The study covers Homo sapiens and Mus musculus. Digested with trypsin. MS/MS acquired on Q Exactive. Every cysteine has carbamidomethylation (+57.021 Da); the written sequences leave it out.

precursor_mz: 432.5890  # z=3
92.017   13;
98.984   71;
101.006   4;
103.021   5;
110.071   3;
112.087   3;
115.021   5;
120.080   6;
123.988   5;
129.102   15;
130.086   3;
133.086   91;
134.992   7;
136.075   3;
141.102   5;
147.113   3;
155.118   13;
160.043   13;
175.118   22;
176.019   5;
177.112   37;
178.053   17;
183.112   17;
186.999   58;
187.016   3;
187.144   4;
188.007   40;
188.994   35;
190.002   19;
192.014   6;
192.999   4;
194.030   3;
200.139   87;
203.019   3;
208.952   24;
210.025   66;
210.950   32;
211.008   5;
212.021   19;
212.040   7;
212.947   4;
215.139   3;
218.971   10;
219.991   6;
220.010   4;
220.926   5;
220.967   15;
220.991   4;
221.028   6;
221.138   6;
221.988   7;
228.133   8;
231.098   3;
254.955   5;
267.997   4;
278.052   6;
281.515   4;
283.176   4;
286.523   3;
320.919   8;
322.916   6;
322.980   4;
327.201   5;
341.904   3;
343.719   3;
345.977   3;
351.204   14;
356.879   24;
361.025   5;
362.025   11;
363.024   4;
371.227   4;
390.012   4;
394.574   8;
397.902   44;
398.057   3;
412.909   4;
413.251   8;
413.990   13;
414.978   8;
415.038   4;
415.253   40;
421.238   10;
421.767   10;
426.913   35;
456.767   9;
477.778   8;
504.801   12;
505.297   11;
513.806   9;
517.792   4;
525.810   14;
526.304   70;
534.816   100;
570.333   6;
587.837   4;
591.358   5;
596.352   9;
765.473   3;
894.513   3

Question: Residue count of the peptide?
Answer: 10 residues.

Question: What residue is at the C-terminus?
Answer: The residue is arginine (R).

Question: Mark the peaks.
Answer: 112.087 imm(R-17); 175.118 y1; 200.139 a2; 228.133 b2; 343.719 y5^2; 356.879 y8^3; 394.574 y9^3; 413.251 y6-17^2; 421.767 y6^2; 426.913 parent-17^3; 477.778 y7-17^2; 525.810 y8-18^2; 526.304 y8-17^2; 534.816 y8^2; 591.358 y9^2; 765.473 PERLLR internal

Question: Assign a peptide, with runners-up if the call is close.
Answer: NLPERLLRER
Estimated probability: 0.95
Next best: nothing close